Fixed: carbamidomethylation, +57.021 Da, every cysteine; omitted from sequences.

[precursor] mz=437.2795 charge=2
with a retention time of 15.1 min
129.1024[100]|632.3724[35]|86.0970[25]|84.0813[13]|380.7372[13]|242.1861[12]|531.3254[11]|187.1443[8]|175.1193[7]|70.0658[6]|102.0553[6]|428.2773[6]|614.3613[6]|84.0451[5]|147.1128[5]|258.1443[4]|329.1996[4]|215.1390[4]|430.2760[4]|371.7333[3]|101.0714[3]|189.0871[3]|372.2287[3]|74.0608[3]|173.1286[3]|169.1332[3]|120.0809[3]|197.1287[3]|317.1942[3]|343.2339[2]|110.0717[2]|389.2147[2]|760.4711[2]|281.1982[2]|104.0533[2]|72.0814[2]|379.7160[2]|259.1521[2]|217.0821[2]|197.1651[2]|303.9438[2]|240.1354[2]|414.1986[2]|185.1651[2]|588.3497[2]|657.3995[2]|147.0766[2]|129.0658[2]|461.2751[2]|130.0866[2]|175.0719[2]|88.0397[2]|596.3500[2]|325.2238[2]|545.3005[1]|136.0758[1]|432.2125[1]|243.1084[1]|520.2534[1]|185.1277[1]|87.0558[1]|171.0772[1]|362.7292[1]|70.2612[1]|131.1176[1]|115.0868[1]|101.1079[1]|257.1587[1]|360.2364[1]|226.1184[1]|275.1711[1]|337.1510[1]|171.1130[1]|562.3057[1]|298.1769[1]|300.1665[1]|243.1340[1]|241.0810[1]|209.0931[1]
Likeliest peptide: IKTTLAAR
Assignment confidence: 0.90
Other contenders: KLTDRLK 0.10
The evidence is split between these peptides.
Modified residues: none; Molecular formula: C38H72N12O11; Calculated monoisotopic mass: 872.5444 Da; Error: +0.1 ppm; Intensity explained: 39%; Bonds covered: 6 of 7
Assigned peaks (top candidate):
74.06: T immonium
84.08: K-NH3 immonium
86.10: L/I immonium
101.11: K immonium
175.12: y1
242.19: b2
257.16: y5-H2O²⁺
300.17: y3-NH3
317.19: y3
325.22: b3-H2O
343.23: b3
371.73: y7-H2O²⁺
380.74: y7²⁺
428.28: p-H2O²⁺
430.28: y4
531.33: y5
614.36: y6-H2O
632.37: y6
760.47: y7

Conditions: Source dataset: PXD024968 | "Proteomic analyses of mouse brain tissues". Biological source: Mus musculus. enzyme=trypsin. The instrument in this experiment was Q Exactive HF; ions were fragmented by HCD.